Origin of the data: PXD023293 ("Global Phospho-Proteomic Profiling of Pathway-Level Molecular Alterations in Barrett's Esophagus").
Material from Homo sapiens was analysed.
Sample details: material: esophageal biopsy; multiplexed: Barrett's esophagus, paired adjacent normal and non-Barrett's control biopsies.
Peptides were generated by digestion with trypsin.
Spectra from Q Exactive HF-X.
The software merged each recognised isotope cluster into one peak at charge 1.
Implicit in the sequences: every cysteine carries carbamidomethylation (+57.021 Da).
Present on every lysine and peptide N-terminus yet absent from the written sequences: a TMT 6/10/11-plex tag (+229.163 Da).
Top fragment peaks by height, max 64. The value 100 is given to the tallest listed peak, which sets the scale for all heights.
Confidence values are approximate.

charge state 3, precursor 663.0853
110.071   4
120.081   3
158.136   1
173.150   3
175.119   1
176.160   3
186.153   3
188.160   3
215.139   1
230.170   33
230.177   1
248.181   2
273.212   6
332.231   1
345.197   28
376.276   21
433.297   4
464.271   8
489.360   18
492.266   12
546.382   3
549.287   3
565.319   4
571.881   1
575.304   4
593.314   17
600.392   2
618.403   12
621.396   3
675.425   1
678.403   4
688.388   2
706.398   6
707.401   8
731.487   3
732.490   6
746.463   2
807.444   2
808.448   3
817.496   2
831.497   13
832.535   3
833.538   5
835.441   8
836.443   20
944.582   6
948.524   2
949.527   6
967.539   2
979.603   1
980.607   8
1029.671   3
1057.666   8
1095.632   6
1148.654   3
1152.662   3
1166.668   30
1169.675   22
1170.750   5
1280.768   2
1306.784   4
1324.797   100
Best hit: EKDLLLAAELGK [0.90]
Modifications: only the fixed ones
Precursor error: +0.4 ppm
Intensity explained: 20%
Bond coverage: 9 of 11
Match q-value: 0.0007
Source protein: BICD family-like cargo adapter 2 (BICDL2, A1A5D9)
Residues: 58-69
Measured neutral mass: 1986.234 Da
Explained peaks:
230.170  tag ion
376.276  y(1)
433.297  y(2)
546.382  y(3)
621.396  b(7)^2+
675.425  y(4)
746.463  y(5)
817.496  y(6)
831.497  b(3)
944.582  b(4)
1029.671  a(5)
1057.666  b(5)
1170.750  b(6)